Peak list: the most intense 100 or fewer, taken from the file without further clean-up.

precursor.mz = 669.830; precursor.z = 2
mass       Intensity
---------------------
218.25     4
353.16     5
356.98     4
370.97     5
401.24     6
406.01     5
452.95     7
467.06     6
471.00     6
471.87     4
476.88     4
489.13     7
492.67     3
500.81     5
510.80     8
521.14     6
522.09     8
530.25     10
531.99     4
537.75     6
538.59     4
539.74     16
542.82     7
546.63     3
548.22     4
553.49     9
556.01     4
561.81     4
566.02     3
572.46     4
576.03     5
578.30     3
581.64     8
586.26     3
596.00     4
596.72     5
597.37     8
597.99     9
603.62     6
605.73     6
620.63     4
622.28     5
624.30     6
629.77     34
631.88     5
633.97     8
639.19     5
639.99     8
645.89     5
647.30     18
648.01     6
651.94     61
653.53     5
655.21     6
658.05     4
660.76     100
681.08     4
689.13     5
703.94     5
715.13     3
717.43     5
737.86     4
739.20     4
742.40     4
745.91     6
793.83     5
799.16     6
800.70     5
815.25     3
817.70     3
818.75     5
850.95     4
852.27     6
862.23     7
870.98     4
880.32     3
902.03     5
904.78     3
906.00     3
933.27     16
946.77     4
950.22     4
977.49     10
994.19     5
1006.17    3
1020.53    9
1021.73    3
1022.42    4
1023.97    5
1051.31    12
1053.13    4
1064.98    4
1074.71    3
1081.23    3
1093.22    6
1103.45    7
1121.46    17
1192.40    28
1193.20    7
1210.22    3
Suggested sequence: MRYTYFASTAK (near certain, 98%)
Modified residues: none | Formula: C61H91N15O17S | Theoretical neutral mass: 1337.6438 Da | Matched intensity: 28% | Observed mass: 1337.645 Da | Residues the ladder does not order: M1-R2, Y3-Y5
Assigned peaks: 406.01 -> y4 | 624.30 -> y6 | 660.76 -> prec-H2O^2 | 715.13 -> b5 | 862.23 -> b6 | 933.27 -> b7 | 1020.53 -> b8 | 1021.73 -> b8 M+1 | 1051.31 -> y9 | 1103.45 -> b9-H2O | 1121.46 -> b9 | 1192.40 -> b10

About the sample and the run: Digestion: trypsin. Spectra were recorded on Orbitrap Fusion Lumos using CID fragmentation. Fragment masses are of low resolution, good to about 0.5 m/z.